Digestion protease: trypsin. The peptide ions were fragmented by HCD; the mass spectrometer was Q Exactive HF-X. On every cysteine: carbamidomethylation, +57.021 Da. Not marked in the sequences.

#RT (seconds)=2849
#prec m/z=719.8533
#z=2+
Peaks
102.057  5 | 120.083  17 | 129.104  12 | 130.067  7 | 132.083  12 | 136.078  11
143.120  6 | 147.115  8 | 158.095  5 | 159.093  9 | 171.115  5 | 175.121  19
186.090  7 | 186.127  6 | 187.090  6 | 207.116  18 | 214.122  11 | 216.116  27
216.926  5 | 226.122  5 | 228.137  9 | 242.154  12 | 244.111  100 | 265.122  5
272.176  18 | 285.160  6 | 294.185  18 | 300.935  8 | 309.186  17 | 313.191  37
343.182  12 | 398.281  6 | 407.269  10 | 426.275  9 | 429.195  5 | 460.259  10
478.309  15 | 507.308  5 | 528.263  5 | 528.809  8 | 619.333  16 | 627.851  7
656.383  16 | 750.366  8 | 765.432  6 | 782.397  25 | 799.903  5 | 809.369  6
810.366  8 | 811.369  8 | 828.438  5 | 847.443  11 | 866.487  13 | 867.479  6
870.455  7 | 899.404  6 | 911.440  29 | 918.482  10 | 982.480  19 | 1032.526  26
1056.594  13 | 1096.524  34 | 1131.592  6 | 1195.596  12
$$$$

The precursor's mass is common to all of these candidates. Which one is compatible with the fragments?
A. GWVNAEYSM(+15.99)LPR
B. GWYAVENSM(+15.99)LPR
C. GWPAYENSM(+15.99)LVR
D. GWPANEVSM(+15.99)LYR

A - GWVNAEYSM(+15.99)LPR.

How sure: 99%
Explained peaks: immonium E 102.057 | immonium Y 136.078 | y1-17 158.095 | immonium W 159.093 | y1 175.121 | int NA 186.090 | int VN-28 186.127 | int VN 214.122 | a2 216.116 | b2 244.111 | y2 272.176 | int VNA 285.160 | b3 343.182 | b5 528.263 | y5 619.333 | y6 782.397 | y7-64 847.443 | y7 911.440 | y8-64 918.482 | y8 982.480 | y9-64 1032.526 | y9 1096.524 | y10-64 1131.592 | y10 1195.596